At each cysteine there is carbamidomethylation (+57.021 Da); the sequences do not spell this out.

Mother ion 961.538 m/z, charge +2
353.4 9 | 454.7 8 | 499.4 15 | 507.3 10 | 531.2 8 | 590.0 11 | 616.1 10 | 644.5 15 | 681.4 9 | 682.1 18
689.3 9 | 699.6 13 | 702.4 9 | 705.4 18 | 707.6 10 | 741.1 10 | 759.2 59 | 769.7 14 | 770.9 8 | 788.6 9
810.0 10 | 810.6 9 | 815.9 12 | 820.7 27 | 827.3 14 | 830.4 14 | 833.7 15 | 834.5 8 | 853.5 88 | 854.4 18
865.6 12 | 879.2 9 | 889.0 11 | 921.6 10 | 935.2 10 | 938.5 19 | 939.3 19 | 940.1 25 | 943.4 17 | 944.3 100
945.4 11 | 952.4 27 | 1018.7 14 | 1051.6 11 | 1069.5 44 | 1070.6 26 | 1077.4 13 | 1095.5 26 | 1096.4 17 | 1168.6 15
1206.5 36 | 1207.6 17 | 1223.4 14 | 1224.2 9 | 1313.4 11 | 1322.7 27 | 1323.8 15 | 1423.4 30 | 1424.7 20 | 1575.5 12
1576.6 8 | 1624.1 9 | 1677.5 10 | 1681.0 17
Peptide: KLGTVTVQELPFFDTVK [very strong, 99%]
Mods: none | Formula: C90H144N20O26 | Intensity explained: 46% | Bonds covered: 8 of 16 | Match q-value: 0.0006
Identified fragments: 853.5: y7 | 1069.5: b10 | 1206.5: y10-NH3 | 1423.4: y12 | 952.4: p-H2O^2+ | 1322.7: y11 | 1070.6: b10 isotope | 1095.5: y9 | 938.5: b9-H2O | 854.4: y7 isotope | 1207.6: y10-NH3 isotope | 1096.4: y9 isotope | 1681.0: y15 | 499.4: b5 | 1323.8: y11 isotope | 827.3: b8 | 1223.4: y10 | 1077.4: y9-H2O | 699.6: b7 | 1051.6: b10-H2O | 1624.1: y14 | 788.6: b14^2+ | 810.6: b8-NH3 | 681.4: b7-H2O | 1224.2: y10 isotope

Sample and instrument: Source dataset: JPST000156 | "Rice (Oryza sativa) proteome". Biological source: Oryza sativa. The protease used was trypsin. Note that the instrument was LTQ Orbitrap. Expect fragment mass errors of up to 0.5 m/z.